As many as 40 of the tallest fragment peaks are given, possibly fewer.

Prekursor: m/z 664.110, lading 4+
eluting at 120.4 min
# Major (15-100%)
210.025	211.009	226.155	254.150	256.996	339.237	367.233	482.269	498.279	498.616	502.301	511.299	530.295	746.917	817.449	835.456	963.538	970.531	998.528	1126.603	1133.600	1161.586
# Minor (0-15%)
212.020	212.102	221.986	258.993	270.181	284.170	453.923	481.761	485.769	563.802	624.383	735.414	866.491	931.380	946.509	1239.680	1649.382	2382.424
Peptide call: ITRLYTSYYPGVLYPNQLVQHK (confidence 90%)
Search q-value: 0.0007; Termini: one end was not made by the enzyme; Order not shown by the fragments: I1-S7, P10-V12, N16-Q17, V19-Q20, H21-K22
Peak assignments: int. PN 212.102, int. PGV 254.150, int. GVL 270.181, y2 284.170, int. PGVL 367.233, y8^2 482.269, y13^3 498.279, y13^3 isotope 498.616, y4 511.299, int. PGVLY 530.295, y9^2 563.802, y5 624.383, y6-NH3 735.414, y13^2 746.917, b7-H2O 817.449, b7 835.456, y7 866.491, y8-NH3 946.509, y8 963.538, a8 970.531, b8 998.528, y9 1126.603, y19-NH3^2 1133.600, b9 1161.586, y10 1239.680

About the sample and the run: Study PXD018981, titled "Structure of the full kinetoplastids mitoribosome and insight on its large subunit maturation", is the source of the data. Organisms in this study: Leishmania tarentolae and Trypanosoma cruzi cruzi. The proteins were cleaved with trypsin. For these measurements the instrument was Q Exactive.